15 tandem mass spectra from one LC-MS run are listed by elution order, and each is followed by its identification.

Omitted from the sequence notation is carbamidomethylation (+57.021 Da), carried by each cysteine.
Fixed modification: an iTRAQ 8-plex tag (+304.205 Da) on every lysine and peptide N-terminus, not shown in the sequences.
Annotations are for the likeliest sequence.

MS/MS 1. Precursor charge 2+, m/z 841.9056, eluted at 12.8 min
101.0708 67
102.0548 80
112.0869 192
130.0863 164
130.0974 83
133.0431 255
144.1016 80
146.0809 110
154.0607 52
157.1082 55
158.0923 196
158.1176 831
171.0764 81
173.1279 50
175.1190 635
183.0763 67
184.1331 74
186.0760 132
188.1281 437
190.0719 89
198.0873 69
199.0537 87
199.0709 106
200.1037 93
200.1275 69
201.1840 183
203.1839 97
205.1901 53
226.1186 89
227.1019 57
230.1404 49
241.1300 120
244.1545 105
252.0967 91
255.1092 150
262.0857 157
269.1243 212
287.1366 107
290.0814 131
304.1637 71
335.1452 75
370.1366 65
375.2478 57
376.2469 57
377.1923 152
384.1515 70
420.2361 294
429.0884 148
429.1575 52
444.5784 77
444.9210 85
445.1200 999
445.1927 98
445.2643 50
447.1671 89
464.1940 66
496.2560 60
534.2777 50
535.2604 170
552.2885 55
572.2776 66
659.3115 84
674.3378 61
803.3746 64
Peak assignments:
- 175.1190: y1
- 420.2361: b1
- 133.0431: immonium C(cam)
- 158.0923: y1-17
- 112.0869: immonium R-17
- 535.2604: b2
- 287.1366: y2-17
- 447.1671: y3-17
- 102.0548: immonium E
- 304.1637: y2
- 101.0708: immonium Q
- 464.1940: y3
- 803.3746: b4-17
- 674.3378: b3-17
- 157.1082: y1-18
Ranked matches:
  DDREAQSICER - 99%
PTMs: only the fixed ones
Explained intensity: 27%
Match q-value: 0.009

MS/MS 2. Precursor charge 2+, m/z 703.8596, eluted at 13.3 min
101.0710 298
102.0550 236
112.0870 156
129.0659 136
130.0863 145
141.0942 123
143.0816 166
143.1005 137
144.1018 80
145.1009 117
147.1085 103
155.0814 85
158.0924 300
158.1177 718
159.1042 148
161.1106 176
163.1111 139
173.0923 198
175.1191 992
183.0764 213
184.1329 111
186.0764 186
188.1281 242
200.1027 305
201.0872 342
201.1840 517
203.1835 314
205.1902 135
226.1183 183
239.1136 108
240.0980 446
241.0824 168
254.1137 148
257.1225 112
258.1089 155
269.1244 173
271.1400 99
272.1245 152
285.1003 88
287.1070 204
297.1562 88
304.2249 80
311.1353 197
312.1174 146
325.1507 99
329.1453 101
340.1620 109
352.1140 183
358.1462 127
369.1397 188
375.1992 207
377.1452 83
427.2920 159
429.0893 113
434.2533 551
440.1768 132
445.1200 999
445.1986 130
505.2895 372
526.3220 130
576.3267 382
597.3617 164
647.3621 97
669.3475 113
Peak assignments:
- 175.1191: y1
- 434.2533: b1
- 576.3267: b3
- 505.2895: b2
- 158.0924: y1-17
- 101.0710: immonium Q
- 102.0550: immonium E
- 375.1992: y3
- 311.1353: internal-QEA-18
- 112.0870: immonium R-17
- 329.1453: internal-QEA
- 271.1400: internal-AAQ
- 647.3621: b4
Ranked matches:
  EAAAQQEAER - 99%
PTMs: only the fixed ones
Explained intensity: 29%
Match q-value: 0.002

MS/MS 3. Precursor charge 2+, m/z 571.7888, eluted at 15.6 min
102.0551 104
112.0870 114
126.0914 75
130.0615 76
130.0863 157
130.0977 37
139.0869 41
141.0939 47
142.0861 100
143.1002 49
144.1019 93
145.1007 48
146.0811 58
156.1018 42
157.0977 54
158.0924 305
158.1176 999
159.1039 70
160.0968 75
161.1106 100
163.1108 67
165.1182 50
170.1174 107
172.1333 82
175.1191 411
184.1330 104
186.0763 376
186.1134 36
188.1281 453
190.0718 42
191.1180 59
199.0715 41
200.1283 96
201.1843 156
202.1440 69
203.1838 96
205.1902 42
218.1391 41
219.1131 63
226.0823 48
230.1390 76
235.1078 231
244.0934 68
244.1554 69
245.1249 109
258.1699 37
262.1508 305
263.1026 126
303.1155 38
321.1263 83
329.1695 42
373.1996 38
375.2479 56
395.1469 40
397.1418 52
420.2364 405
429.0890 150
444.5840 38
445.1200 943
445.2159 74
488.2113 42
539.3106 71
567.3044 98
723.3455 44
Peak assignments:
- 175.1191: y1
- 420.2364: b1
- 158.0924: y1-17
- 262.1508: y2
- 112.0870: immonium R-17
- 245.1249: y2-17
- 102.0551: immonium E
- 567.3044: b2
- 539.3106: a2
- 723.3455: y6
- 488.2113: y4-17
Ranked matches:
  DFANESR - 99%
PTMs: only the fixed ones
Explained intensity: 24%
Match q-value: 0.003

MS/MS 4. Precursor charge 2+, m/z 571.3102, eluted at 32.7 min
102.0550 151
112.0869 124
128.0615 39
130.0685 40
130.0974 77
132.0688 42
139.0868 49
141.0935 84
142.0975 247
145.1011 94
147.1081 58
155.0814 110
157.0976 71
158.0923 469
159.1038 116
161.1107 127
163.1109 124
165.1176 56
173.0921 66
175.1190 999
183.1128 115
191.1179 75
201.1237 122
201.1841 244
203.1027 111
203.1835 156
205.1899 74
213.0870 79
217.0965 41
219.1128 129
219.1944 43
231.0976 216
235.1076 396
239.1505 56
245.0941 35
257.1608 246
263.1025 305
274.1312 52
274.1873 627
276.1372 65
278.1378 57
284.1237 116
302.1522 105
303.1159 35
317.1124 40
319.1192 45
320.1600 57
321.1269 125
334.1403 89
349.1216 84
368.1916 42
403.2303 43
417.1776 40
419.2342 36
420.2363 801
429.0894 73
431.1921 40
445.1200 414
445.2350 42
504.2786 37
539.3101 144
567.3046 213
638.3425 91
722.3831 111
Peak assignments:
- 175.1190: y1
- 420.2363: b1
- 274.1873: y2
- 158.0923: y1-17
- 257.1608: y2-17
- 231.0976: internal-TE
- 567.3046: b2
- 102.0550: immonium E
- 539.3101: a2
- 219.1128: internal-FA
- 112.0869: immonium R-17
- 203.1027: internal-TE-28
- 722.3831: y6
- 155.0814: internal-AT-18
- 302.1522: internal-FAT-18
- 638.3425: b3
- 213.0870: internal-TE-18
- 191.1179: internal-FA-28
- 173.0921: internal-AT
- 320.1600: internal-FAT
- 403.2303: y3
- 504.2786: y4
Ranked matches:
  DFATEVR - 99%
PTMs: only the fixed ones
Explained intensity: 54%
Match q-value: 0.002

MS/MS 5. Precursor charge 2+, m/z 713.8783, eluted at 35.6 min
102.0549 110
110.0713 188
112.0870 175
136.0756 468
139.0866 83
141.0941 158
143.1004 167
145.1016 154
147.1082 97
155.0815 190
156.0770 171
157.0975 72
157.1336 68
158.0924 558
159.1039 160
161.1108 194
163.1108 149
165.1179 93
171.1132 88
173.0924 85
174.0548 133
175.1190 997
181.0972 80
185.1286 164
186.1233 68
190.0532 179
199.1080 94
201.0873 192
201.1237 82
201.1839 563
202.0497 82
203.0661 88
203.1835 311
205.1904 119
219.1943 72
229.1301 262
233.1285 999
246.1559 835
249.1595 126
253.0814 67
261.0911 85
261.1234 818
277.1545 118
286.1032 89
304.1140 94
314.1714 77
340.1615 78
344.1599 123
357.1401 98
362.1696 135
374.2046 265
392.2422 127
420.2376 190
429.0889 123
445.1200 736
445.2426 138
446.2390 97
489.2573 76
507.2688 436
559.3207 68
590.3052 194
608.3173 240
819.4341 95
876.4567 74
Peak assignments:
- 175.1190: y1
- 246.1559: y2
- 158.0924: y1-17
- 136.0756: immonium Y
- 507.2688: b2
- 374.2046: internal-PYL
- 229.1301: y2-17
- 608.3173: b3
- 590.3052: b3-18
- 112.0870: immonium R-17
- 445.2426: internal-PYLA
- 362.1696: internal-TPY
- 392.2422: b1
- 344.1599: internal-TPY-18
- 102.0549: immonium E
- 446.2390: y4
- 819.4341: y7
- 314.1714: internal-LAE
- 489.2573: b2-18
- 559.3207: y5
Ranked matches:
  SDTPYLAEAR - 99%
PTMs: only the fixed ones
Explained intensity: 41%
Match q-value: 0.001

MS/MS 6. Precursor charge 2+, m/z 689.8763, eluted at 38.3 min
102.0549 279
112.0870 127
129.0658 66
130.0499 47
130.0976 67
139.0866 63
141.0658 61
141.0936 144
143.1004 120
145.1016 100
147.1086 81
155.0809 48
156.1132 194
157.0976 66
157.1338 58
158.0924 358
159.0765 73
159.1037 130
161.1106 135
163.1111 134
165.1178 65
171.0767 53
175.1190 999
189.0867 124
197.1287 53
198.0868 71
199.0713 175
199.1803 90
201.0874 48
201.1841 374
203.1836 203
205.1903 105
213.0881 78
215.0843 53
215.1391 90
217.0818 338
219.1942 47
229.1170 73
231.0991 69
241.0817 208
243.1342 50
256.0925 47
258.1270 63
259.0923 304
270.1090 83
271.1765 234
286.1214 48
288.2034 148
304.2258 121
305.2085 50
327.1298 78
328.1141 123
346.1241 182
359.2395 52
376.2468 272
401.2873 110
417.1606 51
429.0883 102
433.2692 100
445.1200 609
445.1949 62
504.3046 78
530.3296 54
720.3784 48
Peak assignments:
- 175.1190: y1
- 158.0924: y1-17
- 102.0549: immonium E
- 376.2468: b1
- 271.1765: y2-17
- 346.1241: internal-SEE
- 288.2034: y2
- 112.0870: immonium R-17
- 328.1141: internal-SEE-18
- 401.2873: y3
- 433.2692: b2
- 504.3046: b3
- 530.3296: y4
- 417.1606: internal-ASEE
- 305.2085: intact tag
- 720.3784: b5
Ranked matches:
  AGASEEELLR - 99%
PTMs: only the fixed ones
Explained intensity: 37%
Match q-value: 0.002

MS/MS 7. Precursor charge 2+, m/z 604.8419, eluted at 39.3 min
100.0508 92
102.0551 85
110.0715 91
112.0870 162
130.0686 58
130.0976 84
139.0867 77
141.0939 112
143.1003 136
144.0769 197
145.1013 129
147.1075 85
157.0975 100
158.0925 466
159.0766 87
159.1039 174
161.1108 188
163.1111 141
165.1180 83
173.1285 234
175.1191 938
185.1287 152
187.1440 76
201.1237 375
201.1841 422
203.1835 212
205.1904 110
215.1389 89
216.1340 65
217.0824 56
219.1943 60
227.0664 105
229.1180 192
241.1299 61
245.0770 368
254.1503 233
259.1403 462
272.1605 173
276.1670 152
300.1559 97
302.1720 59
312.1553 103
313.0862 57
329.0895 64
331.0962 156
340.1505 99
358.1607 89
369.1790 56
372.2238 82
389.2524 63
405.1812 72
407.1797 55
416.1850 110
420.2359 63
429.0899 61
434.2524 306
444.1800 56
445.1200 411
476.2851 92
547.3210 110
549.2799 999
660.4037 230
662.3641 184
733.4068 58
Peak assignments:
- 549.2799: b2
- 175.1191: y1
- 158.0925: y1-17
- 259.1403: y2-17
- 434.2524: b1
- 254.1503: internal-IAS-18
- 660.4037: y6
- 662.3641: b3
- 272.1605: internal-IAS
- 112.0870: immonium R-17
- 276.1670: y2
- 547.3210: y5
- 300.1559: internal-DIA
- 476.2851: y4
- 102.0551: immonium E
- 372.2238: y3-17
- 389.2524: y3
- 302.1720: internal-SLT
- 733.4068: b4
Ranked matches:
  EDIASLTR - 98%
PTMs: only the fixed ones
Explained intensity: 46%
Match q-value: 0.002

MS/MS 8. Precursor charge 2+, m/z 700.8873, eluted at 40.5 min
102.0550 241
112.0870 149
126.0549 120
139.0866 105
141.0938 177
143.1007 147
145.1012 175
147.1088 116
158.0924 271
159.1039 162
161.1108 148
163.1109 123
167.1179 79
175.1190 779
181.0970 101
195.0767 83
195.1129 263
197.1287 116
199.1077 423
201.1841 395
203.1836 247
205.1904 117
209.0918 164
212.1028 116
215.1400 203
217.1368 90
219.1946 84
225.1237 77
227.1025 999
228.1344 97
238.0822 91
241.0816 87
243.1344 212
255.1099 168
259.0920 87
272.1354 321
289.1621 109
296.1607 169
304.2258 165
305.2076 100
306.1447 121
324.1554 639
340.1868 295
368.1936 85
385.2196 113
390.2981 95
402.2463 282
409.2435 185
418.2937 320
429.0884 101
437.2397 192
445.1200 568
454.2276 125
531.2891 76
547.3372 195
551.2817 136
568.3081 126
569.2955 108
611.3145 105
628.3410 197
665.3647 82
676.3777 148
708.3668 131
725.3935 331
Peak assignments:
- 175.1190: y1
- 324.1554: internal-EPP
- 725.3935: y6
- 272.1354: y2-17
- 418.2937: b1
- 340.1868: internal-PEL
- 402.2463: y3
- 158.0924: y1-17
- 102.0550: immonium E
- 628.3410: y5
- 547.3372: b2
- 437.2397: internal-PPEL
- 112.0870: immonium R-17
- 676.3777: b3
- 551.2817: internal-PPELN
- 708.3668: y6-17
- 454.2276: internal-PELN
- 306.1447: internal-EPP-18
- 385.2196: y3-17
- 289.1621: y2
- 611.3145: y5-17
- 305.2076: intact tag
- 390.2981: a1
- 531.2891: y4
Ranked matches:
  LEEPPELNR - 99%
PTMs: only the fixed ones
Explained intensity: 43%
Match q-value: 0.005

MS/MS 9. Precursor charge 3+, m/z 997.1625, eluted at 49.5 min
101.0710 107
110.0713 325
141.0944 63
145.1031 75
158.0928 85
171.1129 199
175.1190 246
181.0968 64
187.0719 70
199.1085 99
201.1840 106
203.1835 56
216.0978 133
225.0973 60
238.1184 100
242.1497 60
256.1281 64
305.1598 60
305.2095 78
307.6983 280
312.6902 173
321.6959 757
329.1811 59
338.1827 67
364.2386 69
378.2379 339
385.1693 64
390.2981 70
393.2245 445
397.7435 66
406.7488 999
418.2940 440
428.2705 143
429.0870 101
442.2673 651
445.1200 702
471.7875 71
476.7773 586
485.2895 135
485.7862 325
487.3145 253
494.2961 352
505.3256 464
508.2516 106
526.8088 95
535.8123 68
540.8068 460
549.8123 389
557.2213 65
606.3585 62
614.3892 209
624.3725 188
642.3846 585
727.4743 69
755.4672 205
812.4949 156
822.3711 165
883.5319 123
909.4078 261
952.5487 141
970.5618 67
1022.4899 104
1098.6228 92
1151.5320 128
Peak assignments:
- 406.7488: b5^2
- 321.6959: b3^2
- 442.2673: b6^2
- 476.7773: b7-18^2
- 642.3846: b3
- 505.3256: b2
- 540.8068: b8-18^2
- 393.2245: y3
- 418.2940: b1
- 549.8123: b8^2
- 378.2379: b4^2
- 110.0713: immonium H
- 485.7862: b7^2
- 909.4078: y8
- 487.3145: b2-18
- 175.1190: y1
- 614.3892: a3
- 755.4672: b4
- 171.1129: internal-LG
- 624.3725: b3-18
- 312.6902: b3-18^2
- 822.3711: y7
- 812.4949: b5
- 952.5487: b7-18
- 216.0978: internal-SQ
- 1151.5320: y10
- 883.5319: b6
- 101.0710: immonium Q
- 508.2516: y4
- 1022.4899: y9
- 238.1184: internal-PTG-18
- 199.1085: internal-PT
- 1098.6228: b8
- 158.0928: y1-17
- 305.2095: intact tag
- 390.2981: a1
- 187.0719: internal-GE
- 727.4743: a4
- 338.1827: internal-SHL
- 970.5618: b7
- 397.7435: b5-18^2
- 557.2213: internal-PTGEGD
- 181.0968: internal-PT-18
- 385.1693: internal-PTGE
- 256.1281: internal-PTG
- 606.3585: b9^2
- 305.1598: y2-17
- 225.0973: internal-SH
- 242.1497: internal-QL
- 329.1811: internal-SQL
Ranked matches:
  LSHLGASQLAPTGEGDELSGQEDAFR - 99%
PTMs: only the fixed ones
Explained intensity: 83%
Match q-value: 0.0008

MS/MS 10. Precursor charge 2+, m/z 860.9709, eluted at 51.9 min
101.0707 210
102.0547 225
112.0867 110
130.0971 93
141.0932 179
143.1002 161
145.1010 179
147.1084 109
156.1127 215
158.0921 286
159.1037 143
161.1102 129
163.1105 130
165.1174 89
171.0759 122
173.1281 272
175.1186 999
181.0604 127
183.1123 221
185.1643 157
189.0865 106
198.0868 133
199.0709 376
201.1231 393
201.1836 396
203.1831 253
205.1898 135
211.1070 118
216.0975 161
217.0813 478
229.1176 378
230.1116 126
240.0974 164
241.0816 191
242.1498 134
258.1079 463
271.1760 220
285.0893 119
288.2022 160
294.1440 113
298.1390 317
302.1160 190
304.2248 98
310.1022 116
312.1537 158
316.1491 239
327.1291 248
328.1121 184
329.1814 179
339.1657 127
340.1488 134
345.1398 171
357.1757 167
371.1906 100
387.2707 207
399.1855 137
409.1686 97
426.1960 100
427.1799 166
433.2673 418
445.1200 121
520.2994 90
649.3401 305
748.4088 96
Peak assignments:
- 175.1186: y1
- 433.2673: b1
- 298.1390: internal-SEV-18
- 649.3401: b3
- 158.0921: y1-17
- 316.1491: internal-SEV
- 102.0547: immonium E
- 271.1760: y2-17
- 101.0707: immonium Q
- 387.2707: y3
- 329.1814: internal-SIQ
- 357.1757: internal-QEV
- 288.2022: y2
- 339.1657: internal-QEV-18
- 112.0867: immonium R-17
- 371.1906: internal-IQE
- 748.4088: b4
- 520.2994: b2
Ranked matches:
  QSEVESIQEVLR - 99%
PTMs: only the fixed ones
Explained intensity: 34%
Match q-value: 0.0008

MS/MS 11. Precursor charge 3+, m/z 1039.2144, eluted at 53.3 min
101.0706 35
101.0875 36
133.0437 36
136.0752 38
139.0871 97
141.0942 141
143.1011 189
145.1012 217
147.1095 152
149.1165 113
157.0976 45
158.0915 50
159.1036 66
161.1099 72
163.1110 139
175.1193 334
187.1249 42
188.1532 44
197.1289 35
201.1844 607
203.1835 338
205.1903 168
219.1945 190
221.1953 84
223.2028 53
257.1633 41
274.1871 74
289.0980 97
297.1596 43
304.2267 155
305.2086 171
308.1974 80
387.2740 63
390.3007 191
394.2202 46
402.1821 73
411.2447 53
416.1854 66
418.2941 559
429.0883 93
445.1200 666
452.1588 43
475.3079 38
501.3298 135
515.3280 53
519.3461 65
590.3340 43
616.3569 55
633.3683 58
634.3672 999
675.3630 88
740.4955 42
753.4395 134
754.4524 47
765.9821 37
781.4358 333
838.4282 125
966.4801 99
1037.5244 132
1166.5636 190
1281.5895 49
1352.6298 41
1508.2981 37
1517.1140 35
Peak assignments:
- 634.3672: b3
- 418.2941: b1
- 175.1193: y1
- 781.4358: b4
- 390.3007: a1
- 1166.5636: y9
- 305.2086: intact tag
- 501.3298: b2-18
- 753.4395: a4
- 1037.5244: y8
- 838.4282: y6
- 966.4801: y7
- 289.0980: internal-CQ
- 675.3630: y5
- 308.1974: internal-PPI
- 274.1871: y2
- 402.1821: internal-CQL
- 519.3461: b2
- 387.2740: y3
- 616.3569: b3-18
- 515.3280: y4
- 158.0915: y1-17
- 1281.5895: y10
- 754.4524: a4 iso1
- 452.1588: internal-QYC
- 740.4955: internal-PPIK
- 1352.6298: y11
- 257.1633: y2-17
- 136.0752: immonium Y
- 133.0437: immonium C(cam)
- 101.0706: immonium Q
Ranked matches:
  LTDFPPIKDQADEAQYCQLVR - 99%
PTMs: only the fixed ones
Explained intensity: 52%
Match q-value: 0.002

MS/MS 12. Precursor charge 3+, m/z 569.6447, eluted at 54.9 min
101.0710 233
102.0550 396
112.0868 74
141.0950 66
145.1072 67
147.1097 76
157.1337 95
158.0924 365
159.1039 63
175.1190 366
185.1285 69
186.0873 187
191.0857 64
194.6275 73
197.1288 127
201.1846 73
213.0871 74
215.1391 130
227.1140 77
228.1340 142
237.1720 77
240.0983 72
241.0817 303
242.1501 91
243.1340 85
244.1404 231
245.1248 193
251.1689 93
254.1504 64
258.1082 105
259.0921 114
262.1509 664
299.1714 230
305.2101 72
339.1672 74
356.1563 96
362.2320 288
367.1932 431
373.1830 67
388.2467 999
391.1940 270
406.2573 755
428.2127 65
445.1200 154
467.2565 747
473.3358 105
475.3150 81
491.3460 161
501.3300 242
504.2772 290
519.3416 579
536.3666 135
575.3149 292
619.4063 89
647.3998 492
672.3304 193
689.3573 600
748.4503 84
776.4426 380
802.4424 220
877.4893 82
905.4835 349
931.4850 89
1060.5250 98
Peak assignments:
- 406.2573: b1
- 262.1509: y2
- 689.3573: y6
- 519.3416: b2
- 647.3998: b3
- 102.0550: immonium E
- 776.4426: b4
- 175.1190: y1
- 158.0924: y1-17
- 905.4835: b5
- 241.0817: internal-EE-18
- 575.3149: y5
- 504.2772: y4
- 391.1940: y3
- 501.3300: b2-18
- 101.0710: immonium Q
- 244.1404: y2-18
- 299.1714: internal-INA
- 802.4424: y7
- 245.1248: y2-17
- 672.3304: y6-17
- 186.0873: internal-NA
- 491.3460: a2
- 228.1340: internal-IN
- 215.1391: internal-EI-28
- 259.0921: internal-EE
- 258.1082: internal-QE
- 1060.5250: y9
- 157.1337: internal-AL-28
- 242.1501: internal-LQ
- 619.4063: a3
- 931.4850: y8
- 243.1340: internal-EI
- 748.4503: a4
- 877.4893: a5
- 112.0868: immonium R-17
- 240.0983: internal-QE-18
- 305.2101: intact tag
- 185.1285: internal-AL
- 373.1830: y3-18
- 428.2127: internal-EINA
Ranked matches:
  TLQEEINALESR - 99%
PTMs: only the fixed ones
Explained intensity: 70%
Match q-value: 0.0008

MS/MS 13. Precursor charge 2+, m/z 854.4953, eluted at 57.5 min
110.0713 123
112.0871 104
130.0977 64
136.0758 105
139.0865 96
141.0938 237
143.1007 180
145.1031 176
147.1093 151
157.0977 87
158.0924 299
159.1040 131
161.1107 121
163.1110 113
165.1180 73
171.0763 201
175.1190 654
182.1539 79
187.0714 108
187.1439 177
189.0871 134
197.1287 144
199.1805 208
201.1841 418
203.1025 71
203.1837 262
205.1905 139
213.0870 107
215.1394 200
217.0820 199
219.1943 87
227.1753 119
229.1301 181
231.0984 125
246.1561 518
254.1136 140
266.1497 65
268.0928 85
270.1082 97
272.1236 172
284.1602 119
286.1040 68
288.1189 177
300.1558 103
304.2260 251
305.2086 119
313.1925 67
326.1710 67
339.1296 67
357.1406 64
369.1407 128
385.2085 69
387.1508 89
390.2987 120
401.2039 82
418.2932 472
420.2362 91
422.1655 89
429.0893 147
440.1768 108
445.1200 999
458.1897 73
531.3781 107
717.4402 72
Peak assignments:
- 175.1190: y1
- 246.1561: y2
- 418.2932: b1
- 158.0924: y1-17
- 229.1301: y2-17
- 288.1189: internal-ADT
- 390.2987: a1
- 305.2086: intact tag
- 531.3781: b2
- 112.0871: immonium R-17
- 300.1558: internal-IAD
- 270.1082: internal-ADT-18
- 401.2039: internal-IADT
- 717.4402: b4
Ranked matches:
  LIADTSTIITEAR - 90%
PTMs: only the fixed ones
Explained intensity: 30%
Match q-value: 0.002

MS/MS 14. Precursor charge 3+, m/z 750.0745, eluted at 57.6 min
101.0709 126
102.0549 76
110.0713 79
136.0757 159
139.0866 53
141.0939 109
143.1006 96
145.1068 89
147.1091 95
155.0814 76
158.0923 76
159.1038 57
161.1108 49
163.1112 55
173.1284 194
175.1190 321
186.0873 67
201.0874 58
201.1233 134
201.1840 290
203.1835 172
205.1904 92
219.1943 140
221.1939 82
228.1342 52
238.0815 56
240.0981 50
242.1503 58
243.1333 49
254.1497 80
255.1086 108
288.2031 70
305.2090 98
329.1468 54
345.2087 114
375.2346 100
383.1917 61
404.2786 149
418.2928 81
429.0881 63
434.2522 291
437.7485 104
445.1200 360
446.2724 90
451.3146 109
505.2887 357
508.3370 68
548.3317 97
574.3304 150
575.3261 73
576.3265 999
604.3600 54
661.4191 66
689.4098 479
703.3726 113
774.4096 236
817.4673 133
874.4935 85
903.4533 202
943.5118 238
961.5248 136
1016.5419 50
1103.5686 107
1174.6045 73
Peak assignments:
- 576.3265: b3
- 689.4098: b4
- 505.2887: b2
- 175.1190: y1
- 434.2522: b1
- 943.5118: b7-18
- 774.4096: y7
- 903.4533: y8
- 173.1284: internal-SL-28
- 574.3304: y5
- 961.5248: b7
- 201.1233: internal-SL
- 817.4673: b5
- 101.0709: immonium Q
- 703.3726: y6
- 1103.5686: y10
- 375.2346: y3
- 305.2090: intact tag
- 548.3317: a3
- 446.2724: y4
- 874.4935: b6
- 102.0549: immonium E
- 158.0923: y1-17
- 1174.6045: y11
- 575.3261: y5 iso1
- 288.2031: y2
- 186.0873: internal-QG
- 661.4191: a4
- 242.1503: internal-IQ
- 201.0874: internal-EA
- 329.1468: internal-AEQ
- 1016.5419: y9
- 243.1333: internal-LE
Ranked matches:
  EAAIQGSLASLEAEQASIR - 99%
PTMs: only the fixed ones
Explained intensity: 63%
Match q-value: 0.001

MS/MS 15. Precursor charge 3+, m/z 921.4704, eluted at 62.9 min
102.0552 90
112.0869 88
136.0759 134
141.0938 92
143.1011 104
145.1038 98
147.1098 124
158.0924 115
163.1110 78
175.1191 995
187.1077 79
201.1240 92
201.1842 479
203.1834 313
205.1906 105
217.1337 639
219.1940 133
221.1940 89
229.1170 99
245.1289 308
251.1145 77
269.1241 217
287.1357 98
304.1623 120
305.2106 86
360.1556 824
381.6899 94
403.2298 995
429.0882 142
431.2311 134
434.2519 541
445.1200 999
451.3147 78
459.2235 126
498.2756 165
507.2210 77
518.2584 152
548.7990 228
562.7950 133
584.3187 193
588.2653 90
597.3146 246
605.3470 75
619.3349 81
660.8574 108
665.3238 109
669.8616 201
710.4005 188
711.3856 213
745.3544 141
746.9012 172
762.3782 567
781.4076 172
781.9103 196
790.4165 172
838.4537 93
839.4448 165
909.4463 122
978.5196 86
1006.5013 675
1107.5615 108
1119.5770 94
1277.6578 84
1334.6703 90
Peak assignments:
- 403.2298: y3
- 175.1191: y1
- 360.1556: internal-PFD
- 1006.5013: y8
- 217.1337: internal-PF-28
- 762.3782: y6
- 434.2519: b1
- 245.1289: internal-PF
- 597.3146: b2
- 669.8616: b8^2
- 710.4005: b3
- 498.2756: b5^2
- 839.4448: b4
- 518.2584: y4
- 745.3544: y6-17
- 136.0759: immonium Y
- 562.7950: b6^2
- 459.2235: internal-PFDV
- 909.4463: y7
- 304.1623: y2
- 158.0924: y1-17
- 665.3238: y5
- 1107.5615: b6-17
- 660.8574: b8-18^2
- 229.1170: internal-VE
- 287.1357: y2-17
- 1119.5770: y9
- 381.6899: y6^2
- 201.1240: internal-SL
- 102.0552: immonium E
- 588.2653: internal-PFDVE
- 112.0869: immonium R-17
- 305.2106: intact tag
- 978.5196: b5-17
- 1277.6578: y11
- 619.3349: b7^2
- 251.1145: y4-17^2
- 507.2210: internal-FPFD
Ranked matches:
  EYLERELTM(ox)ASLPFPFDVER - 99%
PTMs: oxidation on M9
Explained intensity: 65%
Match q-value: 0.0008

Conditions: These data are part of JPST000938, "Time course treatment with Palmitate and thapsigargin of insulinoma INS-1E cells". Sample: Rattus rattus. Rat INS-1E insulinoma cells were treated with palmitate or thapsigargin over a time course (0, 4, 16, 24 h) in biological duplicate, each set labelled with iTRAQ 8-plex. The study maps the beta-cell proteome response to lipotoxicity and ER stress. Experimental condition: material: INS-1E insulinoma cells; strain: INS-1E. Protein cleavage by trypsin. Fragmentation by HCD; spectra measured on LTQ Orbitrap Velos.